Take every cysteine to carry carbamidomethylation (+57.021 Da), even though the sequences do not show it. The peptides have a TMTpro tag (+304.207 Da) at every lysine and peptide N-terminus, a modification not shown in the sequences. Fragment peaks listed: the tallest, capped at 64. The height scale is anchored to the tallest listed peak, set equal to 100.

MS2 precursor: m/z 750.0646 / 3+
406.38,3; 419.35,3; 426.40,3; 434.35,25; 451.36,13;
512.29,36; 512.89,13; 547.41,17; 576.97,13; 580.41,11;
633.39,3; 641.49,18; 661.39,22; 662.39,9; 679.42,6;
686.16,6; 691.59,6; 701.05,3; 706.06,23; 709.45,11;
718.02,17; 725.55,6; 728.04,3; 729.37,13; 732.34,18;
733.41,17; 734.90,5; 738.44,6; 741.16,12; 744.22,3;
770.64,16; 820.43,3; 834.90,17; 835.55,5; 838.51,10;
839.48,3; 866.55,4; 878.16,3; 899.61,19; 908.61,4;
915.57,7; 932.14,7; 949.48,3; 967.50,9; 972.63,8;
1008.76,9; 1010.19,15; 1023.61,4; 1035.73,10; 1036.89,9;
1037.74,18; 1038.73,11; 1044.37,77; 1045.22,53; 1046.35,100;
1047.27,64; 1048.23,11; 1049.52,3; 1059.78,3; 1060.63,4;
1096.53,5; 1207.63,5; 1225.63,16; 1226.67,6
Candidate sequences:
- NKGDEEEEEEK, secure, 99%
Calculated monoisotopic mass: 2247.1688 Da
Precursor mass error: +1.4 ppm
Backbone bonds with an ion: 10 of 10
Source protein: Calnexin (Canx, P35565)
Protein positions: 536-546
Neutral mass: 2247.172 Da
Order not fixed by the main ion series: none
Marked peaks: 419.35: b1, 426.40: b2^2, 434.35: y1-NH3, 451.36: y1, 512.29: b4^2, 576.97: b5^2, 580.41: y2, 641.49: b6^2, 706.06: b7^2, 709.45: y3, 744.22: precursor-H2O^3, 770.64: b8^2, 820.43: y4-H2O, 834.90: b9^2, 838.51: y4, 839.48: y4 isotope, 899.61: b10^2, 908.61: b3, 915.57: y10^2, 949.48: y5-H2O, 967.50: y5, 1023.61: b4, 1096.53: y6, 1207.63: y7-H2O, 1225.63: y7, 1226.67: y7 isotope

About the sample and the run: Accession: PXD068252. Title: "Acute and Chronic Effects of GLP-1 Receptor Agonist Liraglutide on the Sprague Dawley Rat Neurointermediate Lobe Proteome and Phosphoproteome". Sample from Rattus norvegicus. Recorded for this sample: material: neurointermediate lobe of pituitary; strain: Sprague Dawley; fraction: 10. Protease for the digest: trypsin. The instrument was Orbitrap Fusion Lumos, and the fragmentation method was CID. The fragment scans are low resolution (about ±0.5 m/z).